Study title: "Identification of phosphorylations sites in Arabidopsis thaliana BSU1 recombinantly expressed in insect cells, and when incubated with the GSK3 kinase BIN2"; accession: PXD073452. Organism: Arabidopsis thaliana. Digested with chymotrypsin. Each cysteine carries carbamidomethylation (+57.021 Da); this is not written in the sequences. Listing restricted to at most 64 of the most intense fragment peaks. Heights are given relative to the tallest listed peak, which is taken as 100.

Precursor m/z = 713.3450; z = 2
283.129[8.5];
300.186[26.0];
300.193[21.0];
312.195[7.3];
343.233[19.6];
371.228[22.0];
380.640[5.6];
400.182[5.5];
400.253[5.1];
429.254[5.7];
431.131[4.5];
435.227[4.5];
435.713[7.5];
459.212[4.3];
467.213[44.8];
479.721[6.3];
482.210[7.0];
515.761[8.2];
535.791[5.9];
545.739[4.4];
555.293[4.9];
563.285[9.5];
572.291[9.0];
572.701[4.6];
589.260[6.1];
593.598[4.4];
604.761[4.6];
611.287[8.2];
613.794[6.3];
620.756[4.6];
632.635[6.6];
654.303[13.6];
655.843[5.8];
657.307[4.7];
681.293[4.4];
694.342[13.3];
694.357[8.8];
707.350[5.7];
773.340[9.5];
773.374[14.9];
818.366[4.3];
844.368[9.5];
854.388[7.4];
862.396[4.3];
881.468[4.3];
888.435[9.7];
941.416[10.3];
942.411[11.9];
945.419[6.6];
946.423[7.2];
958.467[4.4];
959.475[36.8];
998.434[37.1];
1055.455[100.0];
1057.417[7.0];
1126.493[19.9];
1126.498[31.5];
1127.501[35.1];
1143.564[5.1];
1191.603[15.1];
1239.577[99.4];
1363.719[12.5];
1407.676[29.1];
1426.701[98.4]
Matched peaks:
y2 +TY: 283.129
y4 +PS: 467.213
y6 +RA: 694.357
y7 +C: 854.388
y8 +S: 941.416
y9 +G: 998.434
y10 +G: 1055.455
y11 +A: 1126.493
y12 +L: 1239.577
b3 +SVL: 300.193
b4 +A: 371.228
b9: 888.435
b10 +A: 959.475
b12 +PS: 1143.564
b12²⁺: 572.291
y12-H2O²⁺: 611.287
b9-H2O²⁺: 435.713
b12-H2O²⁺: 563.285
b13-H2O²⁺: 613.794
a4: 343.233
y8+i: 942.411
Best hit: SVLAGGSCRAPSTY
Est. probability: 99%
Theoretical neutral mass: 1424.6718 Da; Cleavages seen: 10 of 13; Order taken from the database: S1-V2, P11-S12, T13-Y14